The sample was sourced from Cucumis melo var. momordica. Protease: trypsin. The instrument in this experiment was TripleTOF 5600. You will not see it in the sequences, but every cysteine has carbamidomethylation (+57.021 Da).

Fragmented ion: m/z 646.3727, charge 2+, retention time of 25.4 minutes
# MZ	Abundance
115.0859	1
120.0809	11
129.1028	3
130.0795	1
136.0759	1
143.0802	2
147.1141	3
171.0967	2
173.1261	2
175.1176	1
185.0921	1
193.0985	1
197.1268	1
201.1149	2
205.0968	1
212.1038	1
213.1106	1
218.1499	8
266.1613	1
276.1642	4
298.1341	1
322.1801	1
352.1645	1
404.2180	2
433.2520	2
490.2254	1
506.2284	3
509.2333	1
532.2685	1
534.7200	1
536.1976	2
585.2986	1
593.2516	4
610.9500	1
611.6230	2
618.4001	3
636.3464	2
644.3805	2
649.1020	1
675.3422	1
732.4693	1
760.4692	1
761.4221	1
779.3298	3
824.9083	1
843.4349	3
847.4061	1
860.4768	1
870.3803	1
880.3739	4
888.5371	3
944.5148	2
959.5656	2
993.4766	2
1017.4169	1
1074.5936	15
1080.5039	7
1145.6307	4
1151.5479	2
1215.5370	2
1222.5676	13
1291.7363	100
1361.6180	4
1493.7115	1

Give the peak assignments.
147.1141 = y1, 218.1499 = y2, 404.2180 = y4, 532.2685 = y5, 433.2520 = b3, 760.4692 = b6, 888.5371 = b7, 959.5656 = b8, 1074.5936 = b9, 1145.6307 = b10, 129.1028 = y1-H2O, 1291.7363 = p, 136.0759 = imm(Y)

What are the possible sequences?
1. LYRLTIQADAK [0.99]

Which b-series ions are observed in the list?
b3, b6, b7, b8, b9 and b10.